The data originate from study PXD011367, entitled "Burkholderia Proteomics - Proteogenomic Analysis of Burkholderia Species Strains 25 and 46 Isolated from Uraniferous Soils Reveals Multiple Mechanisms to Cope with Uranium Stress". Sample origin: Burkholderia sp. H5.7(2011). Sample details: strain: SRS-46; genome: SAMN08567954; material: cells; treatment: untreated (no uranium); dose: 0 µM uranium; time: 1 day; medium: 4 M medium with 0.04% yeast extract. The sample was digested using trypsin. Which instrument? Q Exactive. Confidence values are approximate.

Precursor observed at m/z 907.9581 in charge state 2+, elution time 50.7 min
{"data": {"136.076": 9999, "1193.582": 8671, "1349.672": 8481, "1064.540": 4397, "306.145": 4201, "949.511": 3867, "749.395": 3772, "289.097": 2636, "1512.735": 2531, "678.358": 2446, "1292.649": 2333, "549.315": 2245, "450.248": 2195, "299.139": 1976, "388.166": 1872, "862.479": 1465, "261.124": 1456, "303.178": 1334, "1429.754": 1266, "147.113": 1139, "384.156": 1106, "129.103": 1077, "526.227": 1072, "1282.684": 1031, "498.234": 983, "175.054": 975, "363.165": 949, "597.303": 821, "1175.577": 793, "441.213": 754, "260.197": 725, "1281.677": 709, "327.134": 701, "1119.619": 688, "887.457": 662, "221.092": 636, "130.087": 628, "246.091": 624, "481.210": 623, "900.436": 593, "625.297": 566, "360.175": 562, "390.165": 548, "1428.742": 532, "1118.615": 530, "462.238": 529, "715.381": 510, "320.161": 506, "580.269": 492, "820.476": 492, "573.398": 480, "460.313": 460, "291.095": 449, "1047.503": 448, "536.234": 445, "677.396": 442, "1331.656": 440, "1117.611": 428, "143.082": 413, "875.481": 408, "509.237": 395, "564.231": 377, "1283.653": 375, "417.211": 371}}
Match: [+43.0058]-MNVFYDKDADLSLIK
Confidence: leaning
Measured neutral mass: 1813.902 Da
Fragment assignments:
mz,ion
129.10,y1-H2O
130.09,y1-NH3
136.08,immonium Y
147.11,y1
175.05,b1
260.20,y2
289.10,b2
388.17,b3
460.31,y4
573.40,y5
1117.61,y10
1118.62,y10 M+1
1119.62,y10 M+2